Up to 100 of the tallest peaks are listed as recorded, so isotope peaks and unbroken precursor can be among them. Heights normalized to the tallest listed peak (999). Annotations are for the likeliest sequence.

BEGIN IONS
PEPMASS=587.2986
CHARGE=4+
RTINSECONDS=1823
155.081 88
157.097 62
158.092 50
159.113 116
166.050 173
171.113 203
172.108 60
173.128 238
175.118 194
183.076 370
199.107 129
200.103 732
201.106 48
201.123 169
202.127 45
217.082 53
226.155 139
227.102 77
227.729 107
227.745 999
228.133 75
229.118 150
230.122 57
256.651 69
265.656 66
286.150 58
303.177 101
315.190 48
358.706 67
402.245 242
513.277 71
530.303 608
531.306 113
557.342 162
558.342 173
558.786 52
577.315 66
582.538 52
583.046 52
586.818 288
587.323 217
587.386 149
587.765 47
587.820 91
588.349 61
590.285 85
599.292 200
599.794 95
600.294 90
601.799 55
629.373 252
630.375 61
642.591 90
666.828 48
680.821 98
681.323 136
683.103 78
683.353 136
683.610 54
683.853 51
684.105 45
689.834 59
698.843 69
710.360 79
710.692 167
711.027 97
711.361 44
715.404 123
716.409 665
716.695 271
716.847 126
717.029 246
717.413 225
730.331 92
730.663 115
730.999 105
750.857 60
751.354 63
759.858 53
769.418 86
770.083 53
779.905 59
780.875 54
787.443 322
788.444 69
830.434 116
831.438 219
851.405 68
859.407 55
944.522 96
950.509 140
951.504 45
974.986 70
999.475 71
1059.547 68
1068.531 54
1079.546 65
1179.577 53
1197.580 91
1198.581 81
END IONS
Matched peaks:
mz,ion
175.12,y1 +R
303.18,y2 +Q
402.25,y3 +V
530.30,y4 +Q
265.66,y4^2
629.37,y5 +V
315.19,y5^2
716.41,y6 +S
358.71,y6^2
787.44,y7 +A
950.51,y8 +Y
1079.55,y9 +E
974.99,y17^2
200.10,b2 +AQ
698.84,b13^2
859.41,b16^2 +YAS
158.09,y1-NH3
286.15,y2-NH3
513.28,y4-NH3
183.08,b2-NH3
831.44,b8-H2O
689.83,b13-H2O^2
172.11,a2
171.11,int PT-CO
199.11,int PT
217.08,int SE
226.16,int PK
227.10,int PE
228.13,int VQ
201.11,b2 13C
531.31,y4 13C
630.38,y5 13C
788.44,y7 13C
951.50,y8 13C
Proposed peptide: AQPTPKPEPSFSEYASVQVQR [99%]
Chemical formula: C104H160N28O34
Monoisotopic mass: 2345.1652 Da
Precursor mass error: +0.1 ppm
Share of listed intensity explained: 42%
Bond coverage: 11 of 20
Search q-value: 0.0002
Residues whose order the peaks leave open: A1-Q2, P3-T4, P5-S12

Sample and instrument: Digestion of the proteins employed trypsin. Method used for fragmentation: HCD.